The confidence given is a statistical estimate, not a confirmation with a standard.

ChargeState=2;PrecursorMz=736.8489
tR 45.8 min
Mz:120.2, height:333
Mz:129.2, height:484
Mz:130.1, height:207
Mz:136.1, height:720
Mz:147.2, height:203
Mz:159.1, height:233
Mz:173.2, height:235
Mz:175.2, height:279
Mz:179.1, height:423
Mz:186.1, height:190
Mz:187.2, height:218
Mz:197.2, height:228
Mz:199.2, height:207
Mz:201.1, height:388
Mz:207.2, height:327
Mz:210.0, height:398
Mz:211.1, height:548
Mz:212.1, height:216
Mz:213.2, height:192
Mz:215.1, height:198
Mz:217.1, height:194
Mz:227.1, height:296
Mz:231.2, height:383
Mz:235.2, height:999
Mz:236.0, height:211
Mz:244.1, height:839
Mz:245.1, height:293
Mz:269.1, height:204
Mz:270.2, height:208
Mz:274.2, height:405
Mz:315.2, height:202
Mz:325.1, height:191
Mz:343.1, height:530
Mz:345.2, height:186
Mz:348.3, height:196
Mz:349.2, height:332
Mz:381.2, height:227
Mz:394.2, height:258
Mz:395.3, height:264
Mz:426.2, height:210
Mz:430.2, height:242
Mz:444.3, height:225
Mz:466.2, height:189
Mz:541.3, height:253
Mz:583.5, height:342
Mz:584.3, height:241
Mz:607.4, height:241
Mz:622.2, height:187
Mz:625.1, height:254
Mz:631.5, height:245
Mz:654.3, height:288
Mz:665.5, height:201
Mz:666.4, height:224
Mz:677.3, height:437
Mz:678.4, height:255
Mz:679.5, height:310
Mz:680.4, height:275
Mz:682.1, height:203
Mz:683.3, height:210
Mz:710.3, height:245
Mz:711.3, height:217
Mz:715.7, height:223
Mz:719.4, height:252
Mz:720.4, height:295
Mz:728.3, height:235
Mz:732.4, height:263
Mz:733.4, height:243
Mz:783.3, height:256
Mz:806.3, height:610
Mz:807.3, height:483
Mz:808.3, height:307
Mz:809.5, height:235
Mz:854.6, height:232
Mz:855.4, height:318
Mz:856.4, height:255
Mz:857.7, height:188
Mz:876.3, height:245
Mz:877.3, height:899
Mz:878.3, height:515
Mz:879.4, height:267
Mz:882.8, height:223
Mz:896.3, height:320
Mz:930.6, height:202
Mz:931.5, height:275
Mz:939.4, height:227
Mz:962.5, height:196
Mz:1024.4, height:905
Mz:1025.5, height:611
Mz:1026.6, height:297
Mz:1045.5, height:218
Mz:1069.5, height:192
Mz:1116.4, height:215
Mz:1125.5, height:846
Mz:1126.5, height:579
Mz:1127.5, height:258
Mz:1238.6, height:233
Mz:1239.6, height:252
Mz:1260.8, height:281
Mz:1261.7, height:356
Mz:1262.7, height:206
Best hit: YALTFAEAQEACR - 0.99
Elemental formula: C64H97N17O21S
Calculated monoisotopic mass: 1471.6766 Da
Precursor mass error: +4.5 ppm
Intensity explained: 27%
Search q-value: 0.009
Protein: Neurocan core protein (NCAN, O14594)
Location: 171-183
Species: Homo sapiens
Measured neutral mass: 1471.683 Da
Peak assignments: 120.2 (F immonium), 175.2 (y1), 207.2 (a2), 217.1 (b2-H2O), 235.2 (b2), 348.3 (b3), 349.2 (y3), 677.3 (y6), 678.4 (y6 isotope), 806.3 (y7), 877.3 (y8), 878.3 (y8 isotope), 1024.4 (y9), 1025.5 (y9 isotope), 1125.5 (y10), 1126.5 (y10 isotope), 1238.6 (y11)

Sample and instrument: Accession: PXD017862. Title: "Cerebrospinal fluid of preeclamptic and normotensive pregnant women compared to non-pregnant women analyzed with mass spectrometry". organism=Homo sapiens. The sample: material: cerebrospinal fluid. Protease for the digest: trypsin. Spectra from Orbitrap Fusion Lumos, fragmentation method HCD. Expect fragment mass errors of up to 0.5 m/z.